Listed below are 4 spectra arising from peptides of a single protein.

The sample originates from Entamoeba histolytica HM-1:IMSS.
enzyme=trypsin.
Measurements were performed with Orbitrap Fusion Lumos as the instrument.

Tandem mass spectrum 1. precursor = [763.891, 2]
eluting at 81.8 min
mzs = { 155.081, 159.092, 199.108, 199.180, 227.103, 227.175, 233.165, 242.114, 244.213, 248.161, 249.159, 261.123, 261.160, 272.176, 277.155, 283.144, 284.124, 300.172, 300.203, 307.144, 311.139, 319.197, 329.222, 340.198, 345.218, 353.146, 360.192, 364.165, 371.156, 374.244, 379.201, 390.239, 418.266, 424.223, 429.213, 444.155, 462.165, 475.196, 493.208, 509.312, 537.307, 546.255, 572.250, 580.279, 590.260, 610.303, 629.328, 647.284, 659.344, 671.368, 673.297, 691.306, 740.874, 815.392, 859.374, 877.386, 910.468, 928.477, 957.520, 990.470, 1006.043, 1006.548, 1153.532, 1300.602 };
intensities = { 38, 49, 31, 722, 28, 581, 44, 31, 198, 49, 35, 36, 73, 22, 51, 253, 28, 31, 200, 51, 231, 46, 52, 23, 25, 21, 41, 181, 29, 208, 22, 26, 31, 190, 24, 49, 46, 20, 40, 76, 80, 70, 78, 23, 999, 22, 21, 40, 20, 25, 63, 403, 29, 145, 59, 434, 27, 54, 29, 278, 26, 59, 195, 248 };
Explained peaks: y2 (307.144), y3 (364.165), y4 (493.208), y5 (590.260), y6 (691.306), y7 (877.386), y8 (990.470), y9 (1153.532), y10 (1300.602), b2 (227.175), b3 (374.244), b4 (537.307), y4-H2O (475.196), y5-H2O (572.250), y6-H2O (673.297), y7-H2O (859.374), a2 (199.180), a4 (509.312), int. TP (199.108), int. PE (227.103), int. IF-CO (233.165), int. YL-CO (249.159), int. IF (261.160), int. LW-CO (272.176), int. YL (277.155), int. FY-CO (283.144), int. PEG (284.124), int. LW (300.172), int. FY (311.139), int. IFY (424.223), int. PEGC(+57.02) (444.155), int. FYLW (610.303), imm W (159.092)
Peptide matches:
1. IIFYLWTPEGC(+57.02)K (99%)

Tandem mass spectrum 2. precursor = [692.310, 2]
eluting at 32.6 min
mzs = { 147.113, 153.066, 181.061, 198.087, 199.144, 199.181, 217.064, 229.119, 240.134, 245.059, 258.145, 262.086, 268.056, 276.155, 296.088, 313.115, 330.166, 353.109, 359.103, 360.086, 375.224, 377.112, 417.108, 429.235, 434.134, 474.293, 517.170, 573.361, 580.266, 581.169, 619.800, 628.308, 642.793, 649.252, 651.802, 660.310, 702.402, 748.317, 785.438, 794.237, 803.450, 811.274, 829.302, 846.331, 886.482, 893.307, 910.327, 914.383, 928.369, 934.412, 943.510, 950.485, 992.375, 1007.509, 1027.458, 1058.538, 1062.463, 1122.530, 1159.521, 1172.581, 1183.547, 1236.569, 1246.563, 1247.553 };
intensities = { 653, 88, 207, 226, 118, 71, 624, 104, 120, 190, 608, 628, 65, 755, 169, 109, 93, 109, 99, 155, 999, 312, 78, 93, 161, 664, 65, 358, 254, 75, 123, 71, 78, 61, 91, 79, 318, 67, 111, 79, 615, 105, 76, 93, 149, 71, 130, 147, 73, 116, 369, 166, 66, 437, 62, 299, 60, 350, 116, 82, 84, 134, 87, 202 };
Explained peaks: y1 (147.113), y2 (276.155), y3 (375.224), y4 (474.293), y5 (573.361), y6 (702.402), y7 (803.450), y8 (950.485), y9 (1007.509), y10 (1122.530), y11 (1236.569), b2 (262.086), b3 (377.112), b4 (434.134), b5 (581.169), b8 (910.327), y2-H2O (258.145), y7-H2O (785.438), y8-CH4SO (886.482), y9-CH4SO (943.510), y10-CH4SO (1058.538), y11-CH4SO (1172.581), b2-CH4SO (198.087), b2-NH3 (245.059), b3-CH4SO (313.115), b3-H2O (359.103), b3-NH3 (360.086), b4-NH3 (417.108), b5-CH4SO (517.170), b7-NH3 (794.237), b8-CH4SO (846.331), b8-NH3 (893.307), b9-NH3 (992.375), parent-CH4SO++ (660.310), int. VV (199.144), int. EV (229.119), int. TEV (330.166), int. TEVV (429.235)
Peptide matches:
1. M(+15.99)NDGM(+15.99)TEVVVEK (99%)

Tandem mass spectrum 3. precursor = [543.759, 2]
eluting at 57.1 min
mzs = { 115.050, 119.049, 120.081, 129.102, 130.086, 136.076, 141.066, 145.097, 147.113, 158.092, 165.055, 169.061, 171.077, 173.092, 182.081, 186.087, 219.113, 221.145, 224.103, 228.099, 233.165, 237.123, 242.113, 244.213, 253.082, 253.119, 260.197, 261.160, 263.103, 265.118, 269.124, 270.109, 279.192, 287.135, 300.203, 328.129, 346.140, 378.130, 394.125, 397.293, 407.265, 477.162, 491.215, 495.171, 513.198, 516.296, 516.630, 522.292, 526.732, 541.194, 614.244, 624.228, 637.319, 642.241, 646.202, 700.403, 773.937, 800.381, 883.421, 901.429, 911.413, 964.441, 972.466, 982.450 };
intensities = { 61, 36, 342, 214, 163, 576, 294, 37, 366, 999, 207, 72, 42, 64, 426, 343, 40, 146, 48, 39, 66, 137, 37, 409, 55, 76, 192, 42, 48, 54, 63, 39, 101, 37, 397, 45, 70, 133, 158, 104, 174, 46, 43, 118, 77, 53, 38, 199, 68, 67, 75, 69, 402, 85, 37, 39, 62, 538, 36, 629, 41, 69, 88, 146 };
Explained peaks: y1 (147.113), y2 (260.197), y3 (407.265), y4 (522.292), y5 (637.319), y6 (800.381), y7 (901.429), y8 (972.466), b2 (186.087), b3 (287.135), y1-H2O (129.102), y1-NH3 (130.086), y7-H2O (883.421), b2-NH3 (169.061), b3-H2O (269.124), b3-NH3 (270.109), a2 (158.092), int. AT-CO (145.097), int. AT (173.092), int. FL-CO (233.165), int. TY-CO (237.123), int. FL (261.160), int. DF (263.103), int. TY (265.118), int. DDF (378.130), int. YDD (394.125), int. DDFL (491.215), int. TYDD (495.171), int. YDDF (541.194), imm F (120.081), imm Y (136.076)
Peptide matches:
1. NATYDDFLK (99%)

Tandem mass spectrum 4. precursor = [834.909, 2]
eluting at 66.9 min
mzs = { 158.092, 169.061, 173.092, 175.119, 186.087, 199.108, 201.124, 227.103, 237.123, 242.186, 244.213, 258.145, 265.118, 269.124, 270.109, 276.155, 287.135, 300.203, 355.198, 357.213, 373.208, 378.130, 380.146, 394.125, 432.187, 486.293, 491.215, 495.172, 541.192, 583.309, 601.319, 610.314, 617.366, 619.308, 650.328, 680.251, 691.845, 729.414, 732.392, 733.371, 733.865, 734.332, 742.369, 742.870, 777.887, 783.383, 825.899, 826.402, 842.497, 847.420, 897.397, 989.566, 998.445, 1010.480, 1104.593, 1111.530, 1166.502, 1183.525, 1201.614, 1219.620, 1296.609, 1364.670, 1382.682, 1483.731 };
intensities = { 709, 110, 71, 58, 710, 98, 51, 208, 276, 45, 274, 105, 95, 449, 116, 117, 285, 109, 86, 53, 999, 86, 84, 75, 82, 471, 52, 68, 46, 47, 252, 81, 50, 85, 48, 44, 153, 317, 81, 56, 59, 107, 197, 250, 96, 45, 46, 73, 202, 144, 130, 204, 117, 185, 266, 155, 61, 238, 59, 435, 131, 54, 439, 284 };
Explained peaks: y2 (276.155), y3 (373.208), y4 (486.293), y5 (601.319), y6 (729.414), y7 (842.497), y8 (989.566), y9 (1104.593), y10 (1219.620), y10++ (610.314), y11 (1382.682), y11++ (691.845), y12 (1483.731), y12++ (742.369), y13++ (777.887), b2 (186.087), b3 (287.135), b6 (680.251), b10 (1183.525), b11 (1296.609), y2-H2O (258.145), y3-H2O (355.198), y5-H2O (583.309), y10-H2O (1201.614), y11-H2O (1364.670), y12-H2O++ (733.371), b2-NH3 (169.061), b3-H2O (269.124), b3-NH3 (270.109), b4-H2O (432.187), b10-NH3 (1166.502), a2 (158.092), parent-H2O++ (825.899), parent-NH3++ (826.402), int. AT (173.092), int. PE-CO (199.108), int. PE (227.103), int. TY-CO (237.123), int. LK (242.186), int. TY (265.118), int. LKD (357.213), int. DDF (378.130), int. TYD (380.146), int. YDD (394.125), int. DDFL (491.215), int. TYDD (495.172), int. YDDF (541.192), y12++ isotope (742.870)
Peptide matches:
1. NATYDDFLKDLPEK (99%)

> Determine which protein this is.
Actophorin (ACTO, C4LVG4).

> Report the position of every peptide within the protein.
MNDGMTEVVVEK (30-41), NATYDDFLK (46-54), NATYDDFLKDLPEK (46-59), IIFYLWTPEGCK (80-91).

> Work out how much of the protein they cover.
28% (38 of 138 residues).